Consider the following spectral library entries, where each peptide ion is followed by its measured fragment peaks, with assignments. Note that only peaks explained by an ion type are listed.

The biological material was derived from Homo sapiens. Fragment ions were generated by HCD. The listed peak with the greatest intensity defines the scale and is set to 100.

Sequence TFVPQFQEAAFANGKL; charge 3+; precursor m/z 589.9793
120.082 = 100 [imm. F]
249.125 = 85 [b2]
221.130 = 81 [a2]
226.120 = 52 [int(PQ)]
720.404 = 24 [y7]
649.370 = 21 [y6]
630.292 = 19 [int(PQFQE)]
501.249 = 18 [int(PQFQ)]
502.305 = 17 [y5]
348.194 = 17 [b3]
373.189 = 15 [int(PQF)]
101.072 = 13 [imm. Q]
573.306 = 12 [b5]
920.489 = 12 [y9]
791.446 = 12 [y8]
431.265 = 11 [y4]
276.136 = 10 [int(QF)]
317.220 = 9 [y3]
186.125 = 9 [int(GK)]
710.870 = 8 [y13++]
701.331 = 8 [int(PQFQEA)]
191.119 = 7 [int(AF-CO)]
102.056 = 7 [imm. E]
219.114 = 7 [int(AF)]
198.124 = 6 [int(PQ-CO)]
325.190 = 6 [y6++]
977.480 = 5 [b8]
1195.608 = 5 [y11]
260.198 = 5 [y2]
300.168 = 5 [int(NGK)]
258.110 = 4 [int(QE)]
848.434 = 4 [b7]
405.176 = 4 [int(FQE)]
132.103 = 4 [y1]
290.152 = 3 [int(AAF)]
1031.510 = 3 [y10-NH3]
414.234 = 3 [y4-NH3]
390.179 = 3 [int(FANG)]
333.157 = 3 [int(FAN)]
404.196 = 2 [int(QFQ)]
903.472 = 2 [y9-NH3]
Confidence: secure

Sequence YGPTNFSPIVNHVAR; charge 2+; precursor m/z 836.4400
905.534 = 100 [y8]
992.557 = 70 [y9]
120.081 = 25 [imm. F]
1139.625 = 25 [y10]
596.328 = 22 [y5]
136.076 = 21 [imm. Y]
1253.681 = 20 [y11]
663.279 = 13 [b6-NH3]
110.071 = 12 [imm. H]
175.119 = 9 [y1]
246.156 = 8 [y2]
482.283 = 7 [y4]
516.204 = 7 [b5-NH3]
370.170 = 6 [int(GPTN)]
262.117 = 5 [int(NF)]
171.113 = 4 [int(VA)]
Confidence: probable

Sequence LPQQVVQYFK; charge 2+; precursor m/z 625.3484
568.810 = 100 [y9++]
684.373 = 94 [y5]
911.506 = 88 [y7]
226.119 = 75 [int(PQ)]
457.246 = 68 [y3]
783.436 = 68 [y6]
1039.559 = 53 [y8]
211.144 = 52 [b2]
120.081 = 52 [imm. F]
183.150 = 48 [a2]
294.182 = 47 [y2]
147.113 = 44 [y1]
585.308 = 39 [y4]
129.102 = 38 [y1-H2O]
130.086 = 35 [y1-NH3]
354.178 = 34 [int(PQQ)]
136.076 = 34 [imm. Y]
1022.533 = 32 [y8-NH3]
568.280 = 29 [y4-NH3]
453.246 = 18 [int(PQQV)]
467.262 = 15 [b4]
793.455 = 15 [b7]
552.317 = 12 [int(PQQVV)]
228.136 = 11 [int(QV)]
560.298 = 11 [y9-NH3++]
198.124 = 9 [int(PQ-CO)]
Confidence: secure